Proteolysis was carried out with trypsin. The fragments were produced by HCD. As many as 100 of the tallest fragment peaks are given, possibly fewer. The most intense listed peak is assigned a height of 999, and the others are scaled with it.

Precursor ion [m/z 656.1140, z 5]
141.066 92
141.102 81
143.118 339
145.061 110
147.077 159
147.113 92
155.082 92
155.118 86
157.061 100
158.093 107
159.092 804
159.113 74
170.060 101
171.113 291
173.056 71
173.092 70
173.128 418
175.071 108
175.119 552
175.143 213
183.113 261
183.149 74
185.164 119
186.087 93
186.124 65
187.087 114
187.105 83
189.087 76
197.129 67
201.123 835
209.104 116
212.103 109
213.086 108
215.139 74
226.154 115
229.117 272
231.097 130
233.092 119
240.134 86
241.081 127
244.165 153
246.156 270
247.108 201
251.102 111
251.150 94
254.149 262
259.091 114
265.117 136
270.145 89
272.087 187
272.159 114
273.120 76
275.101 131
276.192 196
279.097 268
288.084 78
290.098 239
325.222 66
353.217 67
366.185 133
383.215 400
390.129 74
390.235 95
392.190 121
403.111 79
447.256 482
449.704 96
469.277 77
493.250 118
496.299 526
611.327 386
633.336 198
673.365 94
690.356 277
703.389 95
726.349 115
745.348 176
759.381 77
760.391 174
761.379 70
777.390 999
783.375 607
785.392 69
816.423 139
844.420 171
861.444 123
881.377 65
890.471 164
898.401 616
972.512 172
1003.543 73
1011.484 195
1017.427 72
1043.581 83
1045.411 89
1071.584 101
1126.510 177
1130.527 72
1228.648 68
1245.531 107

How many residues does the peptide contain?
29 residues in total.

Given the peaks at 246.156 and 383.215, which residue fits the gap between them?
The match is histidine (H): gap 137.059, residue mass 137.059.

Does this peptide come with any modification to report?
None to report.

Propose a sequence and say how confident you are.
1. SSDLADRVKVWTSGQVEEYDLDGDDIHAR (confident)

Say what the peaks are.
mz,ion
147.077,a2
157.061,b2-18
158.093,y1-17
159.092,W immonium
175.071,b2
175.119,y1
246.156,y2
272.087,b3-18
273.120,internal SGQ
288.084,internal DGD
290.098,b3
366.185,y3-17
383.215,y3
392.190,y7^2
403.111,internal DGDD
449.704,y8^2
496.299,y4
611.327,y5
726.349,y6
745.348,b7
783.375,y7
816.423,a8
844.420,b8
881.377,y8-17
898.401,y8
972.512,b9
1011.484,y9
1043.581,a10
1071.584,b10
1126.510,y10

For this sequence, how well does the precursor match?
Calc. m/z 656.1139, error +0.2 ppm.

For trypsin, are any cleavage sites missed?
Missed cleavage count: 2; located after R7 and K9.

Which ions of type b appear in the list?
b2, b3, b7, b8, b9 and b10.